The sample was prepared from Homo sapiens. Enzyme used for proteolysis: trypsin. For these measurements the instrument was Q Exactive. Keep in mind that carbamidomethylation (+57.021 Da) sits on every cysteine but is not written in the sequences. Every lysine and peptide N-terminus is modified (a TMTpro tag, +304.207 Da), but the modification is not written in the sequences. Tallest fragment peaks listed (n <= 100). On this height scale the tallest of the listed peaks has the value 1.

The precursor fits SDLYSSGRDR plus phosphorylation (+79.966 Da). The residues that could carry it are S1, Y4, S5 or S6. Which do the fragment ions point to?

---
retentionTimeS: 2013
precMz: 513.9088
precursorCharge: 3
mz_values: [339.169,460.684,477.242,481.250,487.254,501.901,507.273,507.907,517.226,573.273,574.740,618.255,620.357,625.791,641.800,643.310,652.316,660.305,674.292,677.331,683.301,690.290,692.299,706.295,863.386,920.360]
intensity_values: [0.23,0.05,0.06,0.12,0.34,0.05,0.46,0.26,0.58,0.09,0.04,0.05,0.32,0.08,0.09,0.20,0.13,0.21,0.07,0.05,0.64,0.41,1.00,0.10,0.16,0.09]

Localization to Y4 is in line with y6++ at 339.169, y6+ at 677.331 and b4+ at 863.386; localization to S5 is not. With the modification on Y4 there is a fit to y6++ at 339.169, y6+ at 677.331 and b4+ at 863.386; with it on S6 there is not. The modification must be on Y4, not on S1, to fit b2+ at 507.273, y8++ at 517.226 and b3+ at 620.357. Answer: Y4 (SDLY[+79.9663]SSGRDR).

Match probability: 99%
Identified fragments: 339.169 y6++, 460.684 y7++, 481.250 prec-H3PO4+++, 507.273 b2+, 507.907 prec-H2O+++, 517.226 y8++, 573.273 y5-NH3+, 574.740 y9++, 620.357 b3+, 625.791 b8++, 660.305 y6-NH3+, 674.292 b9-H2O++, 677.331 y6+, 683.301 b9++, 863.386 b4+, 920.360 y7+